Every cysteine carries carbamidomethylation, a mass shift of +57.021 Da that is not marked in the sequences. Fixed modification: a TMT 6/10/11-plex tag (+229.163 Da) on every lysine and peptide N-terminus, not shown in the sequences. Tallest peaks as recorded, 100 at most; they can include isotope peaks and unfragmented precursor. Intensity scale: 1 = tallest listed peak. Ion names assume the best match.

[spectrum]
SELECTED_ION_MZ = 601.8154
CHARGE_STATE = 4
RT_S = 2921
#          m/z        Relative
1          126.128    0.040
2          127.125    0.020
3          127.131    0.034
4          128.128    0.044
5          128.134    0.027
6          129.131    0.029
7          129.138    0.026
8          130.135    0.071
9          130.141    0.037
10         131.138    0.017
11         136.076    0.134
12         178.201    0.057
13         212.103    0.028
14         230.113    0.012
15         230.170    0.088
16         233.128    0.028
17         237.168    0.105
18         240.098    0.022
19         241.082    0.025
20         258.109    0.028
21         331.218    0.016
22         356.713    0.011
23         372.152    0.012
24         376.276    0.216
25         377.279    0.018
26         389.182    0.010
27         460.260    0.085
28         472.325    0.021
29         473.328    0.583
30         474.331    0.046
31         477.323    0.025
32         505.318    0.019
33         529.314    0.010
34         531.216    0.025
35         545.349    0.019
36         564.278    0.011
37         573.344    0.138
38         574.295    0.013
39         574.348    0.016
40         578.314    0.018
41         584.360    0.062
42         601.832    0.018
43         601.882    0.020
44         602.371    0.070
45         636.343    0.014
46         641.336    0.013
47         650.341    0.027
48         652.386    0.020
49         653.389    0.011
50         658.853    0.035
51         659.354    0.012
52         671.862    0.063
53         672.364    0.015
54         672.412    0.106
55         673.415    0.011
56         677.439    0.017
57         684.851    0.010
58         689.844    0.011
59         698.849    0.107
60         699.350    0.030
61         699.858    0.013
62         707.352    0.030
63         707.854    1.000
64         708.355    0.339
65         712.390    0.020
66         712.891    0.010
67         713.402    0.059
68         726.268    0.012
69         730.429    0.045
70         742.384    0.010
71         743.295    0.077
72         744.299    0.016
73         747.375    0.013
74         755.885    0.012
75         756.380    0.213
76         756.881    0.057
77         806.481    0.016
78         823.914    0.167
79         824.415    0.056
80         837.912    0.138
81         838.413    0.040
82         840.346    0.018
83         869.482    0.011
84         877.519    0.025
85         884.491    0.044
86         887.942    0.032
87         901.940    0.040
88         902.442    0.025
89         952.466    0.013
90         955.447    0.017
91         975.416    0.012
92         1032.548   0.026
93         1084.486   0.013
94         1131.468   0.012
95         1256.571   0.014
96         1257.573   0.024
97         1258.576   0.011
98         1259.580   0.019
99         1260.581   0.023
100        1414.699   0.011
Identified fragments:
y1+: 376.28
y2+: 473.33
y2++: 237.17
y4+: 730.43
b1+: 331.22
b2+: 460.26
b3+: 573.34
b4+: 672.41
b6+: 884.49
b8++: 578.31
b10++: 650.34
b11+: 1414.70
b11++: 707.85
b12++: 756.38
b13++: 837.91
b14++: 901.94
y3-H2O+: 584.36
y4-NH3+: 713.40
y4-H2O++: 356.71
b10-H2O++: 641.34
b11-H2O++: 698.85
b12-H2O++: 747.38
a3+: 545.35
internal QE-CO: 230.11
internal QE-H2O: 240.10
internal QE: 258.11
internal PYQ: 389.18
Imm-Y: 136.08
intact tag: 230.17
tag reporter: 126.13
tag reporter: 127.13
tag reporter: 127.13
tag reporter: 128.13
tag reporter: 128.13
tag reporter: 129.13
tag reporter: 129.14
tag reporter: 130.14
tag reporter: 130.14
tag reporter: 131.14
y1+ 13C: 377.28
y2+ 13C: 474.33
b3+ 13C: 574.35
b4+ 13C: 673.42
b11-H2O++ 13C: 699.35
b11-H2O++ 13C2: 699.86
b11++ 13C: 708.36
b12++ 13C: 756.88
b13++ 13C: 838.41
b14++ 13C: 902.44
Possible sequences:
* TEIVPDRDGSDPYQEPK: firm
Mods: only the fixed ones
Monoisotopic mass: 2403.2324 Da
Precursor error: +0.1 ppm
Intensity explained: 77%
Bonds covered: 13 of 16
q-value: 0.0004
Neutral mass: 2403.232 Da
Order taken from the database: P5-D6, R7-D8, G9-S10

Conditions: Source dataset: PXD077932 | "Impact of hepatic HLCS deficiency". Origin (species): Mus musculus. Study of how liver-specific loss of the biotin ligase Hlcs, which removes all biotin-dependent carboxylation, changes the liver proteome. Livers of 24 h fasted Hlcs floxed mice injected with eGFP (control) or iCre virus were pooled in one TMT 10-plex set and fractionated into 24 fractions. Experimental condition: run type: fraction series; material: liver; genotype: Hlcs floxed; time: 24 h fasted; tmt mix: eGFP-injected control and iCre-injected Hlcs liver knockout; fraction: 21. The protease here was trypsin. Spectra from Orbitrap Fusion Lumos, fragmentation method HCD.